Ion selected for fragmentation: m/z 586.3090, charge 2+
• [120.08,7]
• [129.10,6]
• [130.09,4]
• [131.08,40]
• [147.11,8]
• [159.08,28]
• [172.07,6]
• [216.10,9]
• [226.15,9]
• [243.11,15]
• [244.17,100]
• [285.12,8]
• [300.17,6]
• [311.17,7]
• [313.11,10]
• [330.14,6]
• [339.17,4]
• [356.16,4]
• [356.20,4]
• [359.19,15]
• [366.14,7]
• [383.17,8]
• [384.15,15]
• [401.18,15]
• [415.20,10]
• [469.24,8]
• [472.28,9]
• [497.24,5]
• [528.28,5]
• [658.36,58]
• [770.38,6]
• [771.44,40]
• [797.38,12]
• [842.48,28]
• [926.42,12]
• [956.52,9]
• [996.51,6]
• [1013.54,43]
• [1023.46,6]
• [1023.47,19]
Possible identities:
* SAGNAIWLDPK (confidence 0.99)
Theoretical neutral mass: 1170.6033 Da
Precursor error: +0.1 ppm
Backbone bonds with an ion: 9 of 10
Source protein: Tyrosine--tRNA ligase (LOC113492031, A0A7E5VA03)
Position in protein: 270-280
Organism: Trichoplusia ni
Residues the ladder does not order: S1-A2
Annotated peaks: 244.17 = y2, 658.36 = y5, 1013.54 = y9, 131.08 = a2, 771.44 = y6, 159.08 = b2, 842.48 = y7, 243.11 = int. AGN, 359.19 = y3, 384.15 = b5-17, 401.18 = b5, 313.11 = b4-17, 415.20 = int. WLD, 472.28 = y4, 226.15 = y2-18, 216.10 = b3, 956.52 = y8, 383.17 = b5-18, 147.11 = y1, 996.51 = y9-17, 172.07 = int. GN, 330.14 = b4, 300.17 = int. IW, 129.10 = y1-18, 528.28 = int. IWLD, 497.24 = b6-17, 356.20 = int. GNAI, 130.09 = y1-17

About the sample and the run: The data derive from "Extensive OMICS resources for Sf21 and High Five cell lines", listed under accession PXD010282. Species in the dataset: Spodoptera frugiperda and Trichoplusia ni. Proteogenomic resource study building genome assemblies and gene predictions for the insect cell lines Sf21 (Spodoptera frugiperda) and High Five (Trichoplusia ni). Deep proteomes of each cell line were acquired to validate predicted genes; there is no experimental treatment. Experimental condition: strain: High Five; material: cells; extract: tryptic peptides, high pH reversed-phase prefractionated; method: MaxQuant Andromeda peak list, HCD FTMS. The proteins underwent trypsin digestion. Fragment peaks have been charge-reduced to 1+ wherever their charge could be determined.